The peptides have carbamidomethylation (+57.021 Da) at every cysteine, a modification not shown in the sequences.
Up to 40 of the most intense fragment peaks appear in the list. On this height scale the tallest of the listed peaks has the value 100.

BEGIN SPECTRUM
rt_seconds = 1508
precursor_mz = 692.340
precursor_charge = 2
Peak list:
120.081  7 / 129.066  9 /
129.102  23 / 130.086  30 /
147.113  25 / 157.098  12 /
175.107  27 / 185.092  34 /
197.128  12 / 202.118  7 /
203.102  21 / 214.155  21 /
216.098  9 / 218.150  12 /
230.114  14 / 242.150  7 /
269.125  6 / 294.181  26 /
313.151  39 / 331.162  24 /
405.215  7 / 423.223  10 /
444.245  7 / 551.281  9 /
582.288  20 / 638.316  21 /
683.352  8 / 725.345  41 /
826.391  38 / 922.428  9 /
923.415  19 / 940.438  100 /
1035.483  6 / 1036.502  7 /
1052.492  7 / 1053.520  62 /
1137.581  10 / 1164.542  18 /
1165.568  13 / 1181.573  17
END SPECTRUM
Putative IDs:
- TTQINTSSQEFK (prob. 0.99)
PTMs: none
Formula: C58H94N16O23
Source protein: Propionyl CoA carboxylase beta subunit (lpg1827, Q5ZUH1)
Protein positions: 5-16
Neutral mass: 1382.665 Da
Order not shown by the fragments: none
What each peak is: {"y8+": 940.438, "y9+": 1053.520, "y6+": 725.345, "b3-H2O+": 313.151, "y7+": 826.391, "b2-H2O+": 185.092, "y1-NH3+": 130.086, "a2+": 175.107, "y2+": 294.181, "y1+": 147.113, "b3+": 331.162, "y1-H2O+": 129.102, "b2+": 203.102, "y5+": 638.316, "internal-QI-CO": 214.155, "y10-H2O++": 582.288, "y8-NH3+": 923.415, "y10-NH3+": 1164.542, "y10+": 1181.573, "internal-TQ": 230.114, "y3+": 423.223, "internal-NT": 216.098, "y4+": 551.281, "y8-H2O+": 922.428, "internal-TQ-CO": 202.118, "y3-H2O+": 405.215, "b4+": 444.245, "internal-QI": 242.150, "imm(F)": 120.081, "y9-NH3+": 1036.502}

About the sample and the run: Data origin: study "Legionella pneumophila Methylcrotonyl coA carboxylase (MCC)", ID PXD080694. The study's record names Legionella pneumophila subsp. pneumophila and Legionella pneumophila subsp. pneumophila str. Philadelphia 1. Experimental condition: strain: Philadelphia 1 (ATCC 33152); extract: StrepXT affinity purification, SDS-PAGE gel band. Digestion: trypsin. Data acquired on Orbitrap Exploris 240.